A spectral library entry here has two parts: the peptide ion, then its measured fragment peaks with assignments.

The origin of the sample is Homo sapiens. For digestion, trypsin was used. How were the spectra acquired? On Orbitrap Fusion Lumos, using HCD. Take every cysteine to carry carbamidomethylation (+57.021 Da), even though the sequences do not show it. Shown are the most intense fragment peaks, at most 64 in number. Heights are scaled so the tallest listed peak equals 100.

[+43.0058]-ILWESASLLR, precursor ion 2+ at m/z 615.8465
Peak: 120.081 / 49
Peak: 129.103 / 53 "a1"
Peak: 136.076 / 12
Peak: 141.103 / 12
Peak: 157.097 / 47 "b1"
Peak: 159.092 / 53 "imm W"
Peak: 169.097 / 5
Peak: 170.060 / 8
Peak: 173.129 / 5 "SL-CO internal"
Peak: 175.119 / 23 "y1"
Peak: 178.233 / 17
Peak: 197.129 / 5
Peak: 199.072 / 5
Peak: 199.181 / 7 "LL-CO internal"
Peak: 201.124 / 5 "SL internal"
Peak: 212.067 / 5
Peak: 215.128 / 6
Peak: 218.150 / 5
Peak: 219.113 / 5
Peak: 227.176 / 4 "LL internal"
Peak: 230.078 / 60
Peak: 233.165 / 7
Peak: 240.135 / 5
Peak: 261.159 / 4
Peak: 270.181 / 24 "b2"
Peak: 271.175 / 4 "y2-NH3"
Peak: 272.176 / 8 "LW-CO internal"
Peak: 286.104 / 9
Peak: 288.135 / 5 "WE-CO internal"
Peak: 288.203 / 7 "y2"
Peak: 298.140 / 23
Peak: 299.103 / 7
Peak: 300.171 / 12 "LW internal"
Peak: 316.130 / 10 "WE internal"
Peak: 331.141 / 13
Peak: 349.151 / 18
Peak: 377.146 / 27
Peak: 383.228 / 5
Peak: 400.256 / 6
Peak: 401.288 / 7 "y3"
Peak: 445.208 / 11
Peak: 472.746 / 5 "y8-NH3^2"
Peak: 488.320 / 14 "y4"
Peak: 548.745 / 6
Peak: 559.358 / 17 "y5"
Peak: 561.738 / 5
Peak: 563.751 / 12
Peak: 570.248 / 11
Peak: 576.248 / 11
Peak: 576.743 / 13
Peak: 578.761 / 5
Peak: 584.761 / 9
Peak: 585.255 / 35
Peak: 593.768 / 6
Peak: 597.753 / 5
Peak: 600.266 / 8
Peak: 606.265 / 8
Peak: 606.759 / 10
Peak: 646.390 / 78 "y6"
Peak: 757.422 / 14 "y7-H2O"
Peak: 775.432 / 100 "y7"
Peak: 944.498 / 5
Peak: 961.511 / 91 "y8"
Peak: 1074.595 / 36 "y9"
Posterior probability: 0.90